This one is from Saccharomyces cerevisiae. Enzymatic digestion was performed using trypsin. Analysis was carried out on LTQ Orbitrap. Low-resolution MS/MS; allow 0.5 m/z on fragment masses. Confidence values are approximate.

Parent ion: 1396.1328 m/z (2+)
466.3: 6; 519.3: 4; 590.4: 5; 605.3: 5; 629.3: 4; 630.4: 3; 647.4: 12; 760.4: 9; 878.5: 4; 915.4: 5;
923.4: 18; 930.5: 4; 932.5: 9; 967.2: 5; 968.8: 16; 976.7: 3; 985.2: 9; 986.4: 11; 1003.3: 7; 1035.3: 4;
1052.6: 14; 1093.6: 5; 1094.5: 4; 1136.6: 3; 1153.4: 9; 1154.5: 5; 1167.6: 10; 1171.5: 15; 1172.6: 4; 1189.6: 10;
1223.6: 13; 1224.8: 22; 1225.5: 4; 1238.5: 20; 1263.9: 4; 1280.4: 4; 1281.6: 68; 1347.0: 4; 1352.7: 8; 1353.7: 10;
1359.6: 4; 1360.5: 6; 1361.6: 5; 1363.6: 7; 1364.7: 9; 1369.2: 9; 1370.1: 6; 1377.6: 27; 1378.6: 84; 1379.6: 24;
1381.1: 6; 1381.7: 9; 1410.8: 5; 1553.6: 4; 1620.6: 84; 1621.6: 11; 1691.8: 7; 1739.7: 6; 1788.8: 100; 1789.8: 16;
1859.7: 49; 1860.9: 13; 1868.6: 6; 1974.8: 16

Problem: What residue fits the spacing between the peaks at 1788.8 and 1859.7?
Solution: The peaks are 70.9 apart, matching alanine (A) with residue mass 71.0.

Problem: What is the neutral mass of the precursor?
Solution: Take the m/z, subtract 1.00728, multiply what remains by 2, and you get 2790.251 Da.

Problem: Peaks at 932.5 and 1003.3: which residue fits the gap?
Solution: Spacing 70.8 -> alanine (A), residue mass 71.0.

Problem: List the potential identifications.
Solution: NDIANSTTDAPAPIGDADEYIQNETR, probability 99%

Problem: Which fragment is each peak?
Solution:
y4: 519.3
y5-H2O: 629.3
y5: 647.4
y6: 760.4
b9-NH3: 915.4
y7: 923.4
y17²⁺: 930.5
b9: 932.5
b10-H2O: 985.2
b10-NH3: 986.4
b10: 1003.3
y8-NH3: 1035.3
y8: 1052.6
b12-H2O: 1153.4
y9: 1167.6
b12: 1171.5
b12 13C: 1172.6
y22²⁺: 1189.6
y10: 1238.5
y24²⁺: 1281.6
y11: 1353.7
b14-H2O: 1363.6
b14-NH3: 1364.7
b14: 1381.7
b16: 1553.6
y14: 1620.6
y14 13C: 1621.6
y15: 1691.8
b18: 1739.7
y16: 1788.8
y16 13C: 1789.8
y17: 1859.7
y17 13C: 1860.9
y18: 1974.8

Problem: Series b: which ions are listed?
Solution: b9, b10, b12, b14, b16 and b18.